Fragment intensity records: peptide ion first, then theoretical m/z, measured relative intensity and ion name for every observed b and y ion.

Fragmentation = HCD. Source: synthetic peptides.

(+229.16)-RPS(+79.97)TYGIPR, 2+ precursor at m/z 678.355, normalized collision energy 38
    mass 706.388 abundance 190 ion y6
    mass 605.341 abundance 90 ion y5
    mass 486.231 abundance 60 ion b6++
    mass 483.324 abundance 30 ion b2
    mass 442.277 abundance 120 ion y4
    mass 386.271 abundance 999 ion b1
    mass 385.256 abundance 90 ion y3
    mass 272.172 abundance 539 ion y2
    mass 175.119 abundance 400 ion y1

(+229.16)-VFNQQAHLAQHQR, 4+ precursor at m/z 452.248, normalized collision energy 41
    mass 960.512 abundance 30 ion y8
    mass 917.504 abundance 40 ion b6
    mass 889.475 abundance 70 ion y7
    mass 846.467 abundance 20 ion b5
    mass 752.416 abundance 360 ion y6
    mass 718.409 abundance 70 ion b4
    mass 639.332 abundance 490 ion y5
    mass 590.350 abundance 240 ion b3
    mass 568.295 abundance 150 ion y4
    mass 527.785 abundance 30 ion b7++
    mass 480.760 abundance 20 ion y8++
    mass 476.307 abundance 490 ion b2
    mass 445.241 abundance 80 ion y7++
    mass 440.236 abundance 220 ion y3
    mass 376.712 abundance 30 ion y6++
    mass 329.239 abundance 999 ion b1
    mass 320.170 abundance 10 ion y5++
    mass 303.178 abundance 220 ion y2
    mass 297.163 abundance 20 ion y7+++
    mass 220.622 abundance 60 ion y3++
    mass 175.119 abundance 220 ion y1

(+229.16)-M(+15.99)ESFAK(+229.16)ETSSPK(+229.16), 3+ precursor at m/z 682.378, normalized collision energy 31
    mass 1669.851 abundance 60 ion b11
    mass 1668.921 abundance 80 ion y11
    mass 1234.741 abundance 30 ion y7
    mass 877.483 abundance 559 ion y6
    mass 834.964 abundance 709 ion y11++
    mass 811.386 abundance 70 ion b5
    mass 786.903 abundance 370 ion b10++
    mass 770.443 abundance 789 ion y10++
    mass 748.440 abundance 659 ion y5
    mass 743.387 abundance 200 ion b9++
    mass 740.349 abundance 80 ion b4
    mass 726.927 abundance 470 ion y9++
    mass 699.871 abundance 290 ion b8++
    mass 653.393 abundance 350 ion y8++
    mass 649.347 abundance 549 ion b7++
    mass 647.393 abundance 549 ion y4
    mass 617.874 abundance 559 ion y7++
    mass 593.280 abundance 80 ion b3
    mass 584.825 abundance 280 ion b6++
    mass 560.361 abundance 390 ion y3
    mass 506.248 abundance 190 ion b2
    mass 473.328 abundance 999 ion y2
    mass 377.206 abundance 200 ion b1
    mass 376.276 abundance 150 ion y1
    mass 237.168 abundance 40 ion y2++

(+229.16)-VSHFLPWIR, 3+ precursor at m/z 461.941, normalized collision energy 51
    mass 684.419 abundance 10 ion y5
    mass 571.335 abundance 140 ion y4
    mass 553.330 abundance 190 ion b3
    mass 474.282 abundance 90 ion y3
    mass 416.271 abundance 999 ion b2
    mass 329.239 abundance 719 ion b1
    mass 288.203 abundance 90 ion y2
    mass 277.168 abundance 40 ion b3++
    mass 175.119 abundance 340 ion y1

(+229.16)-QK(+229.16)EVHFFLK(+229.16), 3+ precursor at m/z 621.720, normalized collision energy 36
    mass 1374.793 abundance 10 ion b7
    mass 1227.725 abundance 20 ion b6
    mass 1148.667 abundance 30 ion y7
    mass 1080.657 abundance 70 ion b5
    mass 1019.624 abundance 70 ion y6
    mass 943.598 abundance 160 ion b4
    mass 920.556 abundance 270 ion y5
    mass 844.529 abundance 310 ion b3
    mass 783.497 abundance 639 ion y4
    mass 753.466 abundance 130 ion y8++
    mass 744.442 abundance 150 ion b8++
    mass 715.487 abundance 40 ion b2
    mass 687.900 abundance 270 ion b7++
    mass 636.428 abundance 649 ion y3
    mass 614.366 abundance 430 ion b6++
    mass 540.832 abundance 999 ion b5++
    mass 510.316 abundance 30 ion y6++
    mass 489.360 abundance 370 ion y2
    mass 472.302 abundance 470 ion b4++
    mass 460.781 abundance 110 ion y5++
    mass 422.768 abundance 639 ion b3++
    mass 376.276 abundance 400 ion y1
    mass 358.229 abundance 90 ion b1
    mass 120.081 abundance 70 ion immonium F

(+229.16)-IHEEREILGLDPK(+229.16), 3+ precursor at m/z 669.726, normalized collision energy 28
    mass 832.962 abundance 68 ion y12++
    mass 767.925 abundance 999 ion b11++
    mass 758.461 abundance 45 ion y5
    mass 738.398 abundance 23 ion b4
    mass 710.411 abundance 45 ion b10++
    mass 699.911 abundance 204 ion y10++
    mass 653.869 abundance 45 ion b9++
    mass 635.390 abundance 45 ion y9++
    mass 625.359 abundance 114 ion b8++
    mass 609.356 abundance 91 ion b3
    mass 588.355 abundance 45 ion y3
    mass 568.817 abundance 45 ion b7++
    mass 512.275 abundance 45 ion b6++
    mass 473.328 abundance 931 ion y2
    mass 447.753 abundance 45 ion b5++
    mass 376.276 abundance 23 ion y1
    mass 343.254 abundance 68 ion b1

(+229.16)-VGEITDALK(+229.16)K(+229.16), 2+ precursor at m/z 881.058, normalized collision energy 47
    mass 1246.813 abundance 30 ion y7
    mass 1133.729 abundance 20 ion y6
    mass 1032.682 abundance 20 ion y5
    mass 1028.583 abundance 50 ion b8
    mass 917.655 abundance 170 ion y4
    mass 915.498 abundance 150 ion b7
    mass 846.618 abundance 70 ion y3
    mass 844.461 abundance 549 ion b6
    mass 733.534 abundance 190 ion y2
    mass 729.434 abundance 70 ion b5
    mass 628.387 abundance 140 ion b4
    mass 515.303 abundance 999 ion b3
    mass 386.260 abundance 490 ion b2
    mass 376.276 abundance 629 ion y1
    mass 329.239 abundance 509 ion b1

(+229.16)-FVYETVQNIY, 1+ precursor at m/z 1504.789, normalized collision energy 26
    mass 1323.715 abundance 999 ion b9
    mass 1210.631 abundance 739 ion b8
    mass 1096.588 abundance 629 ion b7
    mass 1029.489 abundance 30 ion y8
    mass 968.529 abundance 639 ion b6
    mass 869.461 abundance 430 ion b5
    mass 768.413 abundance 330 ion b4
    mass 639.370 abundance 140 ion b3
    mass 537.267 abundance 10 ion y4
    mass 476.307 abundance 140 ion b2
    mass 377.239 abundance 60 ion b1